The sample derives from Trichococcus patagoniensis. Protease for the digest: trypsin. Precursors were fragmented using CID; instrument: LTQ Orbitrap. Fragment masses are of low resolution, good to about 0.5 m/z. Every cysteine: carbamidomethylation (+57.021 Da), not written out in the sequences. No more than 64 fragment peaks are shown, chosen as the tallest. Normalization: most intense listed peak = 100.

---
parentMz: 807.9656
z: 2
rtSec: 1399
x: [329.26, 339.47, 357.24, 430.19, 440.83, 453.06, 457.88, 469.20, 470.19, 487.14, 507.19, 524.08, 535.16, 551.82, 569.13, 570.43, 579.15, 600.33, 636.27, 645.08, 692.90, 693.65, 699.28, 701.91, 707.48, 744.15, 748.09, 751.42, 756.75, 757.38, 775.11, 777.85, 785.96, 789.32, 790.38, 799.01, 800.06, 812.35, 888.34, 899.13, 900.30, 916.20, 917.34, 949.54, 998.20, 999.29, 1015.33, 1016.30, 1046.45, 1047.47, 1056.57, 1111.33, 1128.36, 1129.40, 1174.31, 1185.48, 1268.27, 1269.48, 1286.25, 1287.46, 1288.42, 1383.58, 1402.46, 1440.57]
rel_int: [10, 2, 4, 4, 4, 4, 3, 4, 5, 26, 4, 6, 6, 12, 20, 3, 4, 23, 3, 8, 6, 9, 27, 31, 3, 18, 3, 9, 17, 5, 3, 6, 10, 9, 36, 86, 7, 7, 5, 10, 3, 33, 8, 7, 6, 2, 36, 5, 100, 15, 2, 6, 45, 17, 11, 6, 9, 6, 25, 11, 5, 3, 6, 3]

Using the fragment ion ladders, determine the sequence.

A precursor at m/z 807.9656 with charge 2+ means a neutral mass of 1613.917 Da.

y ladder as read from the C-terminus, with water plus a proton (19.018) as the base:
y? 329.26: +310.24 = a gap that may be F + Y, or M(+15.99) + Y (this step gives no order)
y? 430.19: +100.93 = T
y? 487.14: +56.95 = G
y? 600.33: +113.19 = L/I
y? 699.28: +98.95 = V
y? 812.35: +113.07 = L/I
y? 949.54: +137.19 = H
y? 1046.45: +96.91 = P
y? 1174.31: +127.86 = K/Q
y? 1402.46: +228.15 = a gap that may be D + L/I, or E + V, or M + P, or N + N (this step gives no order)
Subtracting the last y ion from MH+: 212.46 = a gap that may be D + P, or L/I + V (this step gives no order)

b series read N-terminus first; origin at a proton (1.007):
b? 569.13: +568.12 = a gap of unknown composition
b? 916.20: +347.07 = a gap of unknown composition
b? 1015.33: +99.13 = V
b? 1128.36: +113.03 = L/I
b? 1185.48: +57.12 = G
b? 1383.58: +198.10 = a gap that may be P + T, or V + V (this step gives no order)
b? 1440.57: +56.99 = G
Step from the last b ion to MH+ less water: 156.34 = R

The complement of y 329.26 lies 96.91 from b 1383.58: P

Sequence with mass gaps: (212.46 Da)(228.15 Da)(K/Q)PHLVLGTPGR. Read L as L or I.

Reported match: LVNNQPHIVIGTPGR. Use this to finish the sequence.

212.46 Da is LV, whose residues add up to 212.152.
228.15 Da is NN, whose residues add up to 228.086.
The peptide's calculated mass is 1613.900 Da.

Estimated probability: 99%
Fragment annotation:
1046.45	y10
799.01	prec-H2O^2+
1128.36	b10
1015.33	b9
916.20	b8
701.91	y13^2+
699.28	y7
487.14	y5
600.33	y6
569.13	b5
1129.40	b10 isotope
1047.47	y10 isotope
1174.31	y11
899.13	b8-NH3
329.26	y3
751.42	y14^2+
917.34	b8 isotope
949.54	y9
812.35	y8
1185.48	b11
1111.33	b10-NH3
1402.46	y13
888.34	a8
1016.30	b9 isotope
470.19	y5-NH3
430.19	y4
469.20	y5-H2O
1440.57	b14
900.30	b8-NH3 isotope
1383.58	b13